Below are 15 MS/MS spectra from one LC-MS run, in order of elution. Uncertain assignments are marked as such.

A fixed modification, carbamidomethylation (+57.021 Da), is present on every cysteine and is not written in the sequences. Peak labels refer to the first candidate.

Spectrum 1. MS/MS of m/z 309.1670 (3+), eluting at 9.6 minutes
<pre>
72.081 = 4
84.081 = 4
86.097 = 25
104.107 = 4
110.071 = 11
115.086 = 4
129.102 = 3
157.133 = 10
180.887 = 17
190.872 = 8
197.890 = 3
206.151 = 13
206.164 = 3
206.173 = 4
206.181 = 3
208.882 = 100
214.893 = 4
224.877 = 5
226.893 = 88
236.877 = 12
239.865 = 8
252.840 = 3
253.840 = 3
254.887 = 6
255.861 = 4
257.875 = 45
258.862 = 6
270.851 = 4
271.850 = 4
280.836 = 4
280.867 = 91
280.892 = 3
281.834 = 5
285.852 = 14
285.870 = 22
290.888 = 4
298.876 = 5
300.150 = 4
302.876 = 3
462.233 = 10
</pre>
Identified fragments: no ion series assigned
Sequences that fit: no reliable match

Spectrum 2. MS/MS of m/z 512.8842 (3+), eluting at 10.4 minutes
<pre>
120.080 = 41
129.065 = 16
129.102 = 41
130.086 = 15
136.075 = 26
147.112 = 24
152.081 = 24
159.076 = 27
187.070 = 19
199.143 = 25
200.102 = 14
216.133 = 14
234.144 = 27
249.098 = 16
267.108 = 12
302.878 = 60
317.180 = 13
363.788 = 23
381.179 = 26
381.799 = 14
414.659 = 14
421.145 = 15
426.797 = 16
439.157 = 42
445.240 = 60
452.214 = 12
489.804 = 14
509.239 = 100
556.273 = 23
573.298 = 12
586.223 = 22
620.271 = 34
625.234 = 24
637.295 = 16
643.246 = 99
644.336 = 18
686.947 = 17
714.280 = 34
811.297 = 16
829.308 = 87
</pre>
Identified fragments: 147.112 -> y1, 234.144 -> y2, 381.179 -> y3, 452.214 -> y4, 509.239 -> y5, 637.295 -> y6, 267.108 -> b2, 439.157 -> b4, 586.223 -> b5, 643.246 -> b6, 714.280 -> b7, 829.308 -> b8, 129.102 -> y1-H2O, 130.086 -> y1-NH3, 216.133 -> y2-H2O, 317.180 -> y3-CH4SO, 445.240 -> y5-CH4SO, 573.298 -> y6-CH4SO, 620.271 -> y6-NH3, 644.336 -> y7-CH4SO, 249.098 -> b2-H2O, 421.145 -> b4-H2O, 625.234 -> b6-H2O, 811.297 -> b8-H2O, 152.081 -> a1, 129.065 -> internal GA, 159.076 -> internal AD-CO, 187.070 -> internal AD, 200.102 -> internal AQ, 120.080 -> imm. F
Sequences that fit:
1) (+42.01)-HSGDFGADAQGAM(+15.99)SK (confidence 90%)

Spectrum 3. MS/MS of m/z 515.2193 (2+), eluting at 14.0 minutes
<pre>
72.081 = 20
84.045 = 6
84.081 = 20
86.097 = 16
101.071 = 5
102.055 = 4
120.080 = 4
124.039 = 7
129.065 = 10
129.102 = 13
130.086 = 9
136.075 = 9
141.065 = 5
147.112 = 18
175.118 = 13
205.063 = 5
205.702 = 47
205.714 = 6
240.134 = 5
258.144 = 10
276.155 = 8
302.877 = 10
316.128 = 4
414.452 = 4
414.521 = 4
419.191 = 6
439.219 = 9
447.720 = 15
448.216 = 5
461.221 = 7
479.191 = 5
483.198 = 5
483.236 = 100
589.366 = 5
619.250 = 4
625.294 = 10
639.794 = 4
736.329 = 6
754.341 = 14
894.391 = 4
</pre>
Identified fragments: 147.112 -> y1, 276.155 -> y2, 439.219 -> y3, 625.294 -> y4, 754.341 -> y5, 129.065 -> b2, 129.102 -> y1-H2O, 130.086 -> y1-NH3, 258.144 -> y2-H2O, 736.329 -> y5-H2O, 101.071 -> a2, 479.191 -> internal EWY, 84.045 -> imm. E-H2O, 84.081 -> imm. K-NH3, 102.055 -> imm. E, 136.075 -> imm. Y
Sequences that fit:
1) AGM(+15.99)EWYQ(+0.98)K (confidence 99%)

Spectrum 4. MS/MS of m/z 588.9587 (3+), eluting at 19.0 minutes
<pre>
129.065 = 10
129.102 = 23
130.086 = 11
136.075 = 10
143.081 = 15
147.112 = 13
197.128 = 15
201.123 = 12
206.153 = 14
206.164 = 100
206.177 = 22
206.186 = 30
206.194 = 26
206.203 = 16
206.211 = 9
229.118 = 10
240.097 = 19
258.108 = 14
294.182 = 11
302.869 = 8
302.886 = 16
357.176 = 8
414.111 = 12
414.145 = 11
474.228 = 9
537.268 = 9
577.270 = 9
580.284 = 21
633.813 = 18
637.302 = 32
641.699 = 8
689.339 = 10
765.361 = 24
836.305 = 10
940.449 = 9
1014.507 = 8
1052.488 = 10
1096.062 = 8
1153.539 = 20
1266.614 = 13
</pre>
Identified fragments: 147.112 -> y1, 294.182 -> y2, 537.268 -> y4, 1052.488 -> y8, 1153.539 -> y9, 577.270 -> y9^2, 1266.614 -> y10, 633.813 -> y10^2, 143.081 -> b2, 129.102 -> y1-H2O, 130.086 -> y1-NH3, 689.339 -> y11-NH3^2, 357.176 -> internal VEQ
Sequences that fit:
1) AAVEQLTEEQ(+0.98)KNEFK (confidence 90%)
2) AAVEQLTEEQKN(+0.98)EFK (confidence 5%)
The site of the modification is ambiguous.

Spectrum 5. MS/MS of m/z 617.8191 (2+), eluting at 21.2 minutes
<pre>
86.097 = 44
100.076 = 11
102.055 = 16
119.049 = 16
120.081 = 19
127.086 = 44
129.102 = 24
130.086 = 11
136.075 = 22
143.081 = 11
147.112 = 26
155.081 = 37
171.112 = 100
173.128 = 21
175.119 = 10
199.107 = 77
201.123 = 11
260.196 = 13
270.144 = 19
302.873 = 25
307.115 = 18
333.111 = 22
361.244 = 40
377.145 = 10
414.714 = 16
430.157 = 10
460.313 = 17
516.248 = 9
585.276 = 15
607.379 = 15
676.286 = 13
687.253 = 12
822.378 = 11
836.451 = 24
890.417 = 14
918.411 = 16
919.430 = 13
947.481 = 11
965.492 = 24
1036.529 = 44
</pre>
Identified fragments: 147.112 -> y1, 260.196 -> y2, 361.244 -> y3, 460.313 -> y4, 607.379 -> y5, 836.451 -> y7, 965.492 -> y8, 1036.529 -> y9, 199.107 -> b2, 270.144 -> b3, 129.102 -> y1-H2O, 130.086 -> y1-NH3, 947.481 -> y8-H2O, 100.076 -> a1, 171.112 -> a2, 143.081 -> internal AA, 173.128 -> internal VT-CO, 201.123 -> internal VT, 377.145 -> internal NDF, 430.157 -> internal AEND, 86.097 -> imm. L/I, 102.055 -> imm. E, 120.081 -> imm. F
Sequences that fit:
1) (+26.02)-TAAENDFVTLK (confidence 70%)

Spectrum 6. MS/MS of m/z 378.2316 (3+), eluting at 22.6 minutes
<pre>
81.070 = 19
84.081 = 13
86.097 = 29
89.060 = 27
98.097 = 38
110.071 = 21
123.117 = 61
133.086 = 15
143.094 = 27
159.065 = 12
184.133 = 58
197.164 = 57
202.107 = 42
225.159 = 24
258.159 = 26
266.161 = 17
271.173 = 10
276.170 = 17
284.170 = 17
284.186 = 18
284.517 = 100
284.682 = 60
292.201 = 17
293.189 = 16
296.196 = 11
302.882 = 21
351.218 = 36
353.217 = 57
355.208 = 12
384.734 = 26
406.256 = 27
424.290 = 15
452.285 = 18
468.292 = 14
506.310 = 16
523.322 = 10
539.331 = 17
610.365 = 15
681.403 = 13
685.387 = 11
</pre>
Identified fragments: 284.170 -> y2, 355.208 -> y3, 468.292 -> y4, 539.331 -> y5, 610.365 -> y6, 681.403 -> y7, 225.159 -> b2, 296.196 -> b3, 353.217 -> b4, 452.285 -> b5, 523.322 -> b6, 266.161 -> y2-H2O, 98.097 -> a1, 197.164 -> a2, 424.290 -> a5, 84.081 -> imm. K-NH3, 86.097 -> imm. L/I, 110.071 -> imm. H
Sequences that fit:
1) (+26.02)-VVAGVAAALAHK (confidence 90%)

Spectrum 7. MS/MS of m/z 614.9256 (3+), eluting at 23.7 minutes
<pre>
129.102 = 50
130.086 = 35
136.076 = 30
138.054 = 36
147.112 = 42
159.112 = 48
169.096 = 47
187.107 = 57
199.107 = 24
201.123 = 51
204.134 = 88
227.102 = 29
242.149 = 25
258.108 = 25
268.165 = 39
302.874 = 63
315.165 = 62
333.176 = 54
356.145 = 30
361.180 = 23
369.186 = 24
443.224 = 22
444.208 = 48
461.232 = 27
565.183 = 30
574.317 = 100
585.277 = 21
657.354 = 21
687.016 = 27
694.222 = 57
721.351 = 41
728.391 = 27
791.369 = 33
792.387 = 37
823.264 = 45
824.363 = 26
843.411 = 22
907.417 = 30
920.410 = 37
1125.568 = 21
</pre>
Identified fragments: 147.112 -> y1, 204.134 -> y2, 333.176 -> y3, 461.232 -> y4, 574.317 -> y5, 721.351 -> y6, 361.180 -> y6^2, 792.387 -> y7, 907.417 -> y8, 187.107 -> b2, 565.183 -> b5, 694.222 -> b6, 823.264 -> b7, 129.102 -> y1-H2O, 130.086 -> y1-NH3, 315.165 -> y3-H2O, 443.224 -> y4-H2O, 444.208 -> y4-NH3, 657.354 -> y6-CH4SO, 728.391 -> y7-CH4SO, 843.411 -> y8-CH4SO, 169.096 -> b2-H2O, 268.165 -> b3-H2O, 159.112 -> a2, 242.149 -> internal LQ, 258.108 -> internal QE
Sequences that fit:
1) VSVPEEELDAM(+15.99)LQEGK + an iron(III) ion in place of three protons (+52.911 Da) (site open) (confidence 90%)

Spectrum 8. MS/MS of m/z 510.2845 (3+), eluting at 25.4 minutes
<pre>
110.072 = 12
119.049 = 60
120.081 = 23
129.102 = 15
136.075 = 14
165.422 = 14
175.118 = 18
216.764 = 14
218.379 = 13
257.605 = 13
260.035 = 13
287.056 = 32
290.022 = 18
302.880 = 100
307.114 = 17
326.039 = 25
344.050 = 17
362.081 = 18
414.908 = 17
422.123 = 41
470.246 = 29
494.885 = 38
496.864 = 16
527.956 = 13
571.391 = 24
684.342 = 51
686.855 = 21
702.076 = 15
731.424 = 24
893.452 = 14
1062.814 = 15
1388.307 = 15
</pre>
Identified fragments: 175.118 -> y1, 571.391 -> y5, 731.424 -> y6, 470.246 -> b4, 684.342 -> b6
Sequences that fit:
1) RANQVDICALVLR with an M+1 precursor (confidence 90%)

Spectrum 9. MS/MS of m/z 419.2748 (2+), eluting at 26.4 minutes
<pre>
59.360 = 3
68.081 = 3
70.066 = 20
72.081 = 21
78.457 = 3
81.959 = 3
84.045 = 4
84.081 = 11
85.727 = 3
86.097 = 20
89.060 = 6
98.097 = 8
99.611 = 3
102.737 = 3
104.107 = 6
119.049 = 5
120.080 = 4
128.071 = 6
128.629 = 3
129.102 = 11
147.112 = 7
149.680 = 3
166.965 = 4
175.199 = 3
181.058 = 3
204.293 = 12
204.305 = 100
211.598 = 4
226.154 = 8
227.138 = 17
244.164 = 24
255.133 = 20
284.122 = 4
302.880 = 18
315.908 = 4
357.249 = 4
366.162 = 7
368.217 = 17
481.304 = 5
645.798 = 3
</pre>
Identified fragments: 147.112 -> y1, 244.164 -> y2, 357.249 -> y3, 255.133 -> b2, 368.217 -> b3, 481.304 -> b4, 129.102 -> y1-H2O, 226.154 -> y2-H2O, 98.097 -> a1, 227.138 -> a2, 70.066 -> imm. P, 72.081 -> imm. V, 84.045 -> imm. E-H2O, 84.081 -> imm. K-NH3, 86.097 -> imm. L/I
Sequences that fit:
1) (+26.02)-VELLLPK (confidence 85%)

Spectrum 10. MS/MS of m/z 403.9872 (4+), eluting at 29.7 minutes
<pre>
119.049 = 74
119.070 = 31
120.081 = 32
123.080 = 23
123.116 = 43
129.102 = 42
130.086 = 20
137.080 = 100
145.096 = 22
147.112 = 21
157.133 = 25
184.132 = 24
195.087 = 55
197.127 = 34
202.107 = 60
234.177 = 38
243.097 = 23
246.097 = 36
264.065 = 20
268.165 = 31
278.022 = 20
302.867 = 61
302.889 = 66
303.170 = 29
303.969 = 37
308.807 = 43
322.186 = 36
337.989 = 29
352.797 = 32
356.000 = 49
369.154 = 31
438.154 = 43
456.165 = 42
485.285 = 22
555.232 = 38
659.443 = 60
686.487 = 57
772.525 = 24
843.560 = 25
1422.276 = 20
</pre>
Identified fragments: 147.112 -> y1, 659.443 -> y6, 772.525 -> y7, 843.560 -> y8, 195.087 -> b2, 456.165 -> b4, 555.232 -> b5, 129.102 -> y1-H2O, 130.086 -> y1-NH3, 438.154 -> b4-H2O
Sequences that fit:
1) HGCTVLTALGTILKK with an M+1 precursor (confidence 99%)

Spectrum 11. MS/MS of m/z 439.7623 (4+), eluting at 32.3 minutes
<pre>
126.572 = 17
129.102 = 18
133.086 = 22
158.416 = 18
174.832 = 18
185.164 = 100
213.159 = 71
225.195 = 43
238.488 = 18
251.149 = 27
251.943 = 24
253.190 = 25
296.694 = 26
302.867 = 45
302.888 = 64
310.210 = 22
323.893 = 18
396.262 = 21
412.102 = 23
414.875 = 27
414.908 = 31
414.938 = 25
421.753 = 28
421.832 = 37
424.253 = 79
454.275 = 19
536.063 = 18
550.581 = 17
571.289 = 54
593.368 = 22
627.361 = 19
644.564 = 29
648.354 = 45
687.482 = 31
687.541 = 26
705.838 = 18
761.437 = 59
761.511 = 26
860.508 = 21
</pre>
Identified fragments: 454.275 -> y4, 648.354 -> y6, 761.437 -> y7, 860.508 -> y8, 593.368 -> y11^2, 253.190 -> b2, 310.210 -> b3, 424.253 -> b4, 571.289 -> b5, 129.102 -> y1-H2O, 225.195 -> a2
Sequences that fit:
1) (+26.02)-LLGNM(+15.99)IVIVLGHHLGK (confidence 90%)

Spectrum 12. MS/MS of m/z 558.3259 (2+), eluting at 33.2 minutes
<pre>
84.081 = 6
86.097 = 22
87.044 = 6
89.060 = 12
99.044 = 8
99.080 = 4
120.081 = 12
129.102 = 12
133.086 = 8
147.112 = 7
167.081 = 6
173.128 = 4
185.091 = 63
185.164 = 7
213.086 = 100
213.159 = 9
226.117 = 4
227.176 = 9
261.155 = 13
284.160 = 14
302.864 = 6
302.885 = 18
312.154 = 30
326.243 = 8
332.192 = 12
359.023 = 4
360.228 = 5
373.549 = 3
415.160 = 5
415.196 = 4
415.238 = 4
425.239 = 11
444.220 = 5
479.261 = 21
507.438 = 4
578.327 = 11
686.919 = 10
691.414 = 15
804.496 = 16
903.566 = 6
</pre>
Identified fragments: 147.112 -> y1, 261.155 -> y2, 332.192 -> y3, 479.261 -> y4, 578.327 -> y5, 691.414 -> y6, 804.496 -> y7, 903.566 -> y8, 213.086 -> b2, 312.154 -> b3, 425.239 -> b4, 129.102 -> y1-H2O, 185.091 -> a2, 284.160 -> a3, 185.164 -> internal VL-CO, 213.159 -> internal VL, 227.176 -> internal LL, 326.243 -> internal VLL, 360.228 -> internal LVF, 84.081 -> imm. K-NH3, 86.097 -> imm. L/I, 120.081 -> imm. F
Sequences that fit:
1) (+26.02)-DAVLLVFANK (confidence 85%)

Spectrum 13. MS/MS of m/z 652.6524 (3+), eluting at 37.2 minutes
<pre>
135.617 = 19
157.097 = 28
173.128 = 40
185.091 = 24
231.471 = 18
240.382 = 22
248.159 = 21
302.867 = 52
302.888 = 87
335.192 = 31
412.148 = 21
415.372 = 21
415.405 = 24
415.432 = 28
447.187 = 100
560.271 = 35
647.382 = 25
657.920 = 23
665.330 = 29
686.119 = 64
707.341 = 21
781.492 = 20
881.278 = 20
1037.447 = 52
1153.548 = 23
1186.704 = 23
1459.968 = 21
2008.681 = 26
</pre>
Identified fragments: 248.159 -> y2, 335.192 -> y3, 665.330 -> y6, 1037.447 -> y10, 185.091 -> b2, 447.187 -> b4, 560.271 -> b5, 707.341 -> b6, 157.097 -> a2
Sequences that fit:
1) (+42.01)-AAFDIFVLGAEDGCISTK (confidence 40%)

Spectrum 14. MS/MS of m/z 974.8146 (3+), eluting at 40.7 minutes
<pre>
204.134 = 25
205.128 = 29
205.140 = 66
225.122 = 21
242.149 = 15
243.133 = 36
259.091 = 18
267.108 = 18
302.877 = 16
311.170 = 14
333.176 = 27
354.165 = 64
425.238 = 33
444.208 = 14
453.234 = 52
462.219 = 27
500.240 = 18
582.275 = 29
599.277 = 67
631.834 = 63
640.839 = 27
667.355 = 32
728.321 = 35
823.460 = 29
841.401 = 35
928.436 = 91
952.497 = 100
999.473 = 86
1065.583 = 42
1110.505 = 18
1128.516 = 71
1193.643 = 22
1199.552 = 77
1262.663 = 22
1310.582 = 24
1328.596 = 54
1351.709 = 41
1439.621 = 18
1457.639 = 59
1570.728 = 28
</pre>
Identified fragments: no ion series assigned
Sequences that fit: no confident match

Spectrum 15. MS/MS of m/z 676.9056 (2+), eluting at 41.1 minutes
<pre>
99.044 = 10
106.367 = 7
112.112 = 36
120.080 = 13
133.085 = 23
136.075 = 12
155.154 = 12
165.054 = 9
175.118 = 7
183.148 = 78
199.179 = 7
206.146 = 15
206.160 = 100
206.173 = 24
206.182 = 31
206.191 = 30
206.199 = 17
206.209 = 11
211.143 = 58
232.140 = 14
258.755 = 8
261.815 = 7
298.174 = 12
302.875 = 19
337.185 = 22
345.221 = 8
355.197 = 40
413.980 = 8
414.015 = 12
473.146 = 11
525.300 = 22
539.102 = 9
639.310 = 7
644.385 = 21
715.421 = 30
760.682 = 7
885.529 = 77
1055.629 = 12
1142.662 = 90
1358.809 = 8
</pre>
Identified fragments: 175.118 -> y1, 232.140 -> y2, 345.221 -> y3, 644.385 -> y5, 715.421 -> y6, 885.529 -> y8, 1055.629 -> y10, 1142.662 -> y11, 211.143 -> b2, 298.174 -> b3, 355.197 -> b4, 525.300 -> b6, 337.185 -> b4-H2O, 112.112 -> a1, 183.148 -> a2
Sequences that fit:
1) (+26.02)-IASGLGLAWIIGR (confidence 90%)

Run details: The sample was obtained from Mus musculus. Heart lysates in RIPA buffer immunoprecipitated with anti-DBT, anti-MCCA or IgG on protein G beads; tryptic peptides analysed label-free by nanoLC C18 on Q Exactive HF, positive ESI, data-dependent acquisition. Sample conditions: treatment: anti-MCCA antibody pull-down. The digesting enzyme was trypsin. Fragmentation used: HCD.